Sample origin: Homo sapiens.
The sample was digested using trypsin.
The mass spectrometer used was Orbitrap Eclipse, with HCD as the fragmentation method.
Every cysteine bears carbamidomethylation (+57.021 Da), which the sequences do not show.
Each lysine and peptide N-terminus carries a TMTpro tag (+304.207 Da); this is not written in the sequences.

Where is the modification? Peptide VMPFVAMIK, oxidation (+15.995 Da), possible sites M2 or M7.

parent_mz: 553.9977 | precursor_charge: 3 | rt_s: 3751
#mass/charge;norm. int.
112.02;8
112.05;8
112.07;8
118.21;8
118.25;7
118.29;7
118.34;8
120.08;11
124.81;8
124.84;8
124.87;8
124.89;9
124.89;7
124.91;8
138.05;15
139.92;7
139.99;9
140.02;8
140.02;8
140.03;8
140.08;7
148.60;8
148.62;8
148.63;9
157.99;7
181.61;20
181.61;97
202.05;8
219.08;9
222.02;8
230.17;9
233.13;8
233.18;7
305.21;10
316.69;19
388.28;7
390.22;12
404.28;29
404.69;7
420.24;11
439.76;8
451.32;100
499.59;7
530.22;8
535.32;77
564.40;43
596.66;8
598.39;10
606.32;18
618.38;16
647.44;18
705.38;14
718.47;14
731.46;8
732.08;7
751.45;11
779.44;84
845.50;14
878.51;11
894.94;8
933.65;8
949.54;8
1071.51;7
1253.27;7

Localization to M7 is in line with b2 at 535.32, b4 at 779.44 and b5 at 878.51; localization to M2 is not. M7 carries the modification: VMPFVAM(ox)IK.

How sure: 99%
Assignments: 451.32 y1 | 564.40 y2 | 404.28 b1 | 535.32 b2 | 779.44 b4 | 878.51 b5 | 949.54 b6 | 647.44 y3-CH4SO | 718.47 y4-CH4SO | 751.45 a4 | 120.08 imm(F) | 305.21 tag ion